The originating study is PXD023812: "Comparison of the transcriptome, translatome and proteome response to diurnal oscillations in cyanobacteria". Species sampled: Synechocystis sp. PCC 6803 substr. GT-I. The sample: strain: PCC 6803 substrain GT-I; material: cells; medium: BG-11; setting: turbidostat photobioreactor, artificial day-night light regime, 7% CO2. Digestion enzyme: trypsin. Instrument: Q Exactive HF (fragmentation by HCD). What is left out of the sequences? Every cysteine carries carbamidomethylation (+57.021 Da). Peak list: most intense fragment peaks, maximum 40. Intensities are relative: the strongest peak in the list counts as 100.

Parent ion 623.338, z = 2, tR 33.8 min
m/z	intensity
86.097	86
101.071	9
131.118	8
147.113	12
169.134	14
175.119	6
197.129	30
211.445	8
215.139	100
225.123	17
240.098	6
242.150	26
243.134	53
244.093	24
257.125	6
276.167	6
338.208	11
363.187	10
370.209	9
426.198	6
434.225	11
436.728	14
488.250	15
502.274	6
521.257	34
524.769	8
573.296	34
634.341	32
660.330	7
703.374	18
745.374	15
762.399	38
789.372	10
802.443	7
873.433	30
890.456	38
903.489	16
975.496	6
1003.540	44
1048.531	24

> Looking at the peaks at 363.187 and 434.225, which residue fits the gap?
Spacing 71.038 -> alanine (A), residue mass 71.037.

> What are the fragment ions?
{"147.113": "y1 +K", "363.187": "y3 +SE", "434.225": "y4 +A", "521.257": "y5 +S", "634.341": "y6 +L", "762.399": "y7 +Q", "890.456": "y8 +Q", "1003.540": "y9 +I", "502.274": "y9^2", "243.134": "b2 +EI", "745.374": "y7-NH3", "873.433": "y8-NH3", "436.728": "y8-H2O^2", "225.123": "b2-H2O", "338.208": "b3-H2O", "215.139": "a2", "242.150": "internal IQ", "257.125": "internal QQ", "370.209": "internal IQQ", "86.097": "Imm-L/I", "101.071": "Imm-Q"}

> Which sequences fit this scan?
1. EIIQQLSASEK 99%

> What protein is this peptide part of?
50S ribosomal protein L12 honologue (ssl0438, P73901), residues 38 to 48.

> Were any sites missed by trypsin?
No.

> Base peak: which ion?
The peak at m/z 215.139 comes from a2, that is, the first 2 residues (EI), charge 1+, minus CO.

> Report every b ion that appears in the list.
b2.